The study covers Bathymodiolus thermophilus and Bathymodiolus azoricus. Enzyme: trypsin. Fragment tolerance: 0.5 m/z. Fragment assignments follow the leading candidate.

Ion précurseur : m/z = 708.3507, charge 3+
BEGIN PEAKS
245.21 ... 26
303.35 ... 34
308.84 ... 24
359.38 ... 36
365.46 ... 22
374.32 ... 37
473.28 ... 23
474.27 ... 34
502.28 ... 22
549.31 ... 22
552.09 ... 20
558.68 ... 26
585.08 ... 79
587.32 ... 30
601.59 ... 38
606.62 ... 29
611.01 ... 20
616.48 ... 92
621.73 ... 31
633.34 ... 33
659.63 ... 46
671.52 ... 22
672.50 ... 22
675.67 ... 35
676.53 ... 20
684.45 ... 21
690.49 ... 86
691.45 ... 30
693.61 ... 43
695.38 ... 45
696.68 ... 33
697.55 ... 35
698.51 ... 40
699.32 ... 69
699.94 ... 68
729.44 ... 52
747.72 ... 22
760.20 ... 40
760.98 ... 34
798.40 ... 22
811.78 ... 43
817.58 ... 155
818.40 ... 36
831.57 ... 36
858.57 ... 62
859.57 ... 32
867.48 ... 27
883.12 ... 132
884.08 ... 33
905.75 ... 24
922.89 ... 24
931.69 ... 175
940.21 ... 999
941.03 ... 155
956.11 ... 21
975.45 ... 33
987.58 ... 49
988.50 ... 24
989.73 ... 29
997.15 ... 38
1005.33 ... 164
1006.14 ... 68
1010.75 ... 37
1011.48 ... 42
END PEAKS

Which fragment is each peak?
y2 +QR 303.35; y3 +A 374.32; y4 +Q 502.28; y5 +N 616.48; y6 +I 729.44; y7 +E 858.57; y8 +E 987.58; y14²⁺ 817.58; y15²⁺ +M 883.12; y16²⁺ +N 940.21; y17²⁺ +M 1005.33; b2 +IM 245.21; b11²⁺ 633.34; b4-NH3 473.28; b5-NH3 587.32; y7 isotope 859.57; y8 isotope 988.50

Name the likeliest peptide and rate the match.
IMNMNIGFSKEEINQAQR (secure)

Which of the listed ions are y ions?
y2, y3, y4, y5, y6, y7, y8, y14, y15, y16 and y17.

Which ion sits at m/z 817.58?
m/z: 817.58 | Ion: y14²⁺ | Description: the last 14 residues (NIGFSKEEINQAQR), charge 2+